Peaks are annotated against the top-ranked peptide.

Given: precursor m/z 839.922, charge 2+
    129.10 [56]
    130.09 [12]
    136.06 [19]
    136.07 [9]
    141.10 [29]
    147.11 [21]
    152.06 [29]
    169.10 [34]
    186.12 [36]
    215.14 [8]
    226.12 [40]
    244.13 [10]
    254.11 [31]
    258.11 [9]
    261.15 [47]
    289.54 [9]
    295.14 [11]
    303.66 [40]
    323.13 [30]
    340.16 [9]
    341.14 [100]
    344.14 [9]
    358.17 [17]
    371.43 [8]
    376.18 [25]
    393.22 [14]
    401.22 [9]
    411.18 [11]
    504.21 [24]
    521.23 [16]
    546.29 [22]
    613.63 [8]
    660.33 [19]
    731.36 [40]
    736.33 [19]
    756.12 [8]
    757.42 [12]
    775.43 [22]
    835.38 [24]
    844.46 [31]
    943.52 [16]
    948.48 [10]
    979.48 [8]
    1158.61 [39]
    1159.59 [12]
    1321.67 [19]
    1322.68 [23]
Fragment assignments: 147.11 = y1, 261.15 = y2, 376.18 = y3, 546.29 = y5, 660.33 = y6, 731.36 = y7, 844.46 = y8, 943.52 = y9, 1158.61 = y11, 1321.67 = y12, 358.17 = b3, 521.23 = b4, 736.33 = b6, 835.38 = b7, 948.48 = b8, 129.10 = y1-H2O, 130.09 = y1-NH3, 244.13 = y2-NH3, 340.16 = b3-H2O, 341.14 = b3-NH3, 504.21 = b4-NH3, 136.07 = imm. Y, 1322.68 = y12 M+1
Proposed sequence: DGK(+57.02)YSQVLANGLDNK
How sure: moderate, 70%
Alternative assignments: other [very low, 30%]
Neutral mass: 1677.829 Da

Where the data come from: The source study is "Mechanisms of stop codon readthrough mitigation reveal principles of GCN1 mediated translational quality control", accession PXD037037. Organisms in this study: Caenorhabditis elegans and Homo sapiens. Proteins were cut into peptides with trypsin. The instrument in this experiment was Q Exactive HF; ions were fragmented by HCD.